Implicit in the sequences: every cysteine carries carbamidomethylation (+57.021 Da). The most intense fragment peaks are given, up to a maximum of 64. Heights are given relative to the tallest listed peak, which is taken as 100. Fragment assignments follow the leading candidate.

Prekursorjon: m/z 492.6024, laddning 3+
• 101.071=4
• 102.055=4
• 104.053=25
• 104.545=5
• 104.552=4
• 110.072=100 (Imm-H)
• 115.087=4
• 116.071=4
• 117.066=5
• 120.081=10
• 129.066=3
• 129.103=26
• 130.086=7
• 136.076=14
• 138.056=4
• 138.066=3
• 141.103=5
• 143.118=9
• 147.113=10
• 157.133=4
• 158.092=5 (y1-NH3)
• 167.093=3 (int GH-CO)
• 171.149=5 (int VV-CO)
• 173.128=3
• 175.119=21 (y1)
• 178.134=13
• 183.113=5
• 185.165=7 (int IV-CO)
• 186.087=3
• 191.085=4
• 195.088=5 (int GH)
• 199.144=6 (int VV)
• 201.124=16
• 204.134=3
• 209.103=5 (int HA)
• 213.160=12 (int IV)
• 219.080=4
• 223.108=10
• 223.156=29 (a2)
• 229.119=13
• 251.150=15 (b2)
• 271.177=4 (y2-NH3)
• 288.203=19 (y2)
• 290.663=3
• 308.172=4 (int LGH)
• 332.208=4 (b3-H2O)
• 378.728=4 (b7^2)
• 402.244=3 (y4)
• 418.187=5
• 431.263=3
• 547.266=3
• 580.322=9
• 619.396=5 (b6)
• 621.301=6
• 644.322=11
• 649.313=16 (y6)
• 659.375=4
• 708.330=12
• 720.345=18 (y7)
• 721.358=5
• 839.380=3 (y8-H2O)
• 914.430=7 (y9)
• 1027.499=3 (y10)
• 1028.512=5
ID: HIVVLGHASCGGIR
ID confidence: 0.99
Modified residues: only the fixed ones
Chemical formula: C63H106N22O17S
Precursor mass error: +1.8 ppm
Share of listed intensity explained: 51%
Bond coverage: 9 of 13
Protein: Carbonic anhydrase (cah_1, A0ABR4RKQ0)
Species: Bordetella bronchiseptica
Order not fixed by the main ion series: H1-I2, S9-C10

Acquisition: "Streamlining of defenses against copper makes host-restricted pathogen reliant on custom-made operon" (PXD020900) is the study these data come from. Species of origin: Bordetella bronchiseptica. Sample conditions: material: cells; medium: Stainer-Scholte medium. The peptides result from digestion with trypsin. The peptides were measured on Q Exactive.